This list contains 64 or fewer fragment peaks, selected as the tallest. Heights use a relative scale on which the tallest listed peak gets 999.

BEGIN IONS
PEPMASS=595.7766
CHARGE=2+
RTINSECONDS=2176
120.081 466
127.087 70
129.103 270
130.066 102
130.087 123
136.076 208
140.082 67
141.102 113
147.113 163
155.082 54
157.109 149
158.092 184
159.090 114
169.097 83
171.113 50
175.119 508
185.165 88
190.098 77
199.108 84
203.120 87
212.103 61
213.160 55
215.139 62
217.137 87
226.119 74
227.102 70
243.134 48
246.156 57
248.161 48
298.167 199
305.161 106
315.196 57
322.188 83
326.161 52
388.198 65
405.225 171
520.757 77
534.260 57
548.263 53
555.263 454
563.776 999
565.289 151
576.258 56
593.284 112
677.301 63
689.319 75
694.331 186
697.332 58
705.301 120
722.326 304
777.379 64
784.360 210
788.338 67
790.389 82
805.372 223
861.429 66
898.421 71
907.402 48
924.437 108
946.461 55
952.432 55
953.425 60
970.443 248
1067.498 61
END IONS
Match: RWSYEM[Oxidation]FR
Confidence: 0.99
Close rivals: none in contention
Modifications: oxidation on M6 | Calculated monoisotopic mass: 1189.5339 Da | Precursor mass error: +4.0 ppm | Explained intensity: 54% | Backbone bonds with an ion: 4 of 7 | Species: Homo sapiens
Marked peaks:
ion	m/z
immonium F	120.081
immonium Y	136.076
y(1)-H2O	157.109
y(1)-NH3	158.092
immonium W	159.090
y(1)	175.119
y(2)-NH3	305.161
a(2)	315.196
y(2)	322.188
b(2)-NH3	326.161
y(3)-CH4SO	405.225
parent-CH4SO++	563.776
a(4)	565.289
b(4)-NH3	576.258
b(4)	593.284
a(5)	694.331
y(5)-CH4SO	697.332
b(5)-NH3	705.301
b(5)	722.326
y(6)-CH4SO	784.360
b(7)-CH4SO	952.432
y(7)-CH4SO	970.443

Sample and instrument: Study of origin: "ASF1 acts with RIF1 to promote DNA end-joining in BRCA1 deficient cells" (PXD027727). Species of origin: Homo sapiens. Conditions of this sample: strain: HEK293T; material: cells; genotype: overexpression of SFB-tagged ASF1A; treatment: bait: SFB-ASF1A; extract: tandem affinity purification. Enzyme used for proteolysis: trypsin. Note that the data were acquired on Q Exactive HF with HCD fragmentation.